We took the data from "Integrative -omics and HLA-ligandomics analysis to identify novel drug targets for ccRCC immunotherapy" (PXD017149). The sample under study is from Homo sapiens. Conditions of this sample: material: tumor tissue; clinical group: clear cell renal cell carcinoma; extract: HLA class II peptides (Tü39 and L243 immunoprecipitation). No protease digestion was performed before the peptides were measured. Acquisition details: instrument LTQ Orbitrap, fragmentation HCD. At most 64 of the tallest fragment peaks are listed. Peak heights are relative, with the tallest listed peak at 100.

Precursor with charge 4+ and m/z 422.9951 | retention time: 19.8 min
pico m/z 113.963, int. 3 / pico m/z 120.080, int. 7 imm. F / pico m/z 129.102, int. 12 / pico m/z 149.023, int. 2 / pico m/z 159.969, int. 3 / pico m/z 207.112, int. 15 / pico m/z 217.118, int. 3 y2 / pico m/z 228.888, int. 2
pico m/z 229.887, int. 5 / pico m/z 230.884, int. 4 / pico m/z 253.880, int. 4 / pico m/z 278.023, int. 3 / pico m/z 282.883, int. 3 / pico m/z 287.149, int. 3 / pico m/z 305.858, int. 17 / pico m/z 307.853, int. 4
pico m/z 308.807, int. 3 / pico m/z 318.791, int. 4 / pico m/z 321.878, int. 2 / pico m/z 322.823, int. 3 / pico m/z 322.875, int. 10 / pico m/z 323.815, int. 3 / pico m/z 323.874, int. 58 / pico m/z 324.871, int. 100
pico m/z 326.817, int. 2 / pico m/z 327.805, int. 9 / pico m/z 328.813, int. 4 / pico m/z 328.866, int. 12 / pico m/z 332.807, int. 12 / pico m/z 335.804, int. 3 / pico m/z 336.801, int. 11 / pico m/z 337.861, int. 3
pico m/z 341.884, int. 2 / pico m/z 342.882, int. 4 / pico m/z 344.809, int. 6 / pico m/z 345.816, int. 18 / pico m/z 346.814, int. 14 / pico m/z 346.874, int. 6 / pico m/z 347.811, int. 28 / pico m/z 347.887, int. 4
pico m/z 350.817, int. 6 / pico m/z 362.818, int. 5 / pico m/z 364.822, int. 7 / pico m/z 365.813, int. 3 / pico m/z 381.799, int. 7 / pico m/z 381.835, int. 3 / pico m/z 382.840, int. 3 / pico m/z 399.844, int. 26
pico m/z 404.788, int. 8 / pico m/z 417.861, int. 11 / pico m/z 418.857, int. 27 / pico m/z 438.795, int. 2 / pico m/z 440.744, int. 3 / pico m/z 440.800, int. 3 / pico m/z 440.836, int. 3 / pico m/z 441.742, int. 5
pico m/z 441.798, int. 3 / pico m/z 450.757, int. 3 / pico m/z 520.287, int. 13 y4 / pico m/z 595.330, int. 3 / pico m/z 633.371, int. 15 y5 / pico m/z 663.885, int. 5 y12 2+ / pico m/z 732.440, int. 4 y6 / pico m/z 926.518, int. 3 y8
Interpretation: KSFSGKKGHVLFRPT [90%]
Modifications: none
Chemical formula: C78H125N23O19
Theoretical neutral mass: 1687.9522 Da
Precursor mass error: -0.5 ppm
Intensity explained: 9%
Backbone bonds with an ion: 6 of 14
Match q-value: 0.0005
Protein: Inter-alpha-trypsin inhibitor heavy chain H1 (ITIH1, P19827)
Position in protein: 223-237
Organism: Homo sapiens
Neutral mass: 1687.951 Da